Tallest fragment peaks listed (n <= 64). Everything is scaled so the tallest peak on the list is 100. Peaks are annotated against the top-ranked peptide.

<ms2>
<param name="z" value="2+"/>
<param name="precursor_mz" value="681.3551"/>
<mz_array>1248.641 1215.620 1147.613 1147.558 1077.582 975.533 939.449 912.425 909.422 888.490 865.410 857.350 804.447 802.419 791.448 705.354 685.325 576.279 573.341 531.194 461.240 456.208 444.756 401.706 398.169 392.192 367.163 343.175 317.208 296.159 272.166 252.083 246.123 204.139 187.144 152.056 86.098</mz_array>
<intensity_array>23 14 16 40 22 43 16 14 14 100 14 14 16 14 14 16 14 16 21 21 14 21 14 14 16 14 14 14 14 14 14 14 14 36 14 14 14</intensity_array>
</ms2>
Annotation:
86.098: immonium L/I
187.144: a2
204.139: y2
272.166: b3
444.756: y9++
456.208: b5-H2O
573.341: y6
791.448: y8
888.490: y9
975.533: y10
1147.558: y12
1215.620: b13
1248.641: y13
Peptide call: LTGDSPFAANALGK (0.99)
Modified residues: none
Formula: C60H96N16O20
Theoretical neutral mass: 1360.6987 Da
Explained intensity: 50%
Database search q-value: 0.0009
Organism: Escherichia coli
Neutral mass: 1360.696 Da
Peptide ends: one end was not made by the enzyme

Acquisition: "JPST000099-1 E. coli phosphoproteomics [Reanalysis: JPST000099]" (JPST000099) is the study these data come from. Taxon: Escherichia coli. Sample conditions: extract: phosphopeptide enrichment. Digestion: trypsin. Instrument of acquisition: TripleTOF 5600.